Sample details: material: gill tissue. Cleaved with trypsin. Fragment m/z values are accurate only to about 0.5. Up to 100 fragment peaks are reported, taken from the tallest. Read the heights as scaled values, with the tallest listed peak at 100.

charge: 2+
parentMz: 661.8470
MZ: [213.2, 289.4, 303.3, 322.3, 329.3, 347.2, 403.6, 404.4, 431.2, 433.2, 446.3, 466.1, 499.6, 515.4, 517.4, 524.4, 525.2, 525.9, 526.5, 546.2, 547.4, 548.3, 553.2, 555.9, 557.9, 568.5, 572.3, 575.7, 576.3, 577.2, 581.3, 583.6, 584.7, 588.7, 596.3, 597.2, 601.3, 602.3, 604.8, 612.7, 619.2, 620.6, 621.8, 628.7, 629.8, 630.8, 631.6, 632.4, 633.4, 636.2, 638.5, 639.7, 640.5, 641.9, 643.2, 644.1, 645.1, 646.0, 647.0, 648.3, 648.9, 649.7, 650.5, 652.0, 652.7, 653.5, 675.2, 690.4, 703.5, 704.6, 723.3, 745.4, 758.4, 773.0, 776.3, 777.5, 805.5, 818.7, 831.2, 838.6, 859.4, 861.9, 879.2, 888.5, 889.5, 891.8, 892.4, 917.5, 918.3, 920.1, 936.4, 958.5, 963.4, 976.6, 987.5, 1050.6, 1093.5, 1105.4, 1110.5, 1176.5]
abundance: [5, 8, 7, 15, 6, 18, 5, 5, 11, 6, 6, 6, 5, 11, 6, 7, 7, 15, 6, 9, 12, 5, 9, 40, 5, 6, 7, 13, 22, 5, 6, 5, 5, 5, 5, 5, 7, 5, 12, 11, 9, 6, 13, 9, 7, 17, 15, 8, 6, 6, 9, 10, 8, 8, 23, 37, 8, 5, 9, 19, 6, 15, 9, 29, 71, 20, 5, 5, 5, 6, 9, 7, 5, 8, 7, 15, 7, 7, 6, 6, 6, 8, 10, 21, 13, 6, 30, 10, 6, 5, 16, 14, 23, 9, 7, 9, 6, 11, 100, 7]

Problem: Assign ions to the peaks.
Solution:
mz,ion
213.2,b2
347.2,y3
431.2,b4
446.3,y4
546.2,b5
547.4,y5
548.3,y5 13C
555.9,y10²⁺
648.3,y6
652.7,precursor-H2O²⁺
675.2,b6
758.4,b7-H2O
776.3,b7
777.5,y7
859.4,b8-H2O
892.4,y8
958.5,b9-H2O
963.4,y9
976.6,b9
1093.5,y10-NH3
1110.5,y10
1176.5,b11

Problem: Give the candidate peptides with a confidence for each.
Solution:
* VIFADETTVEAK (very high)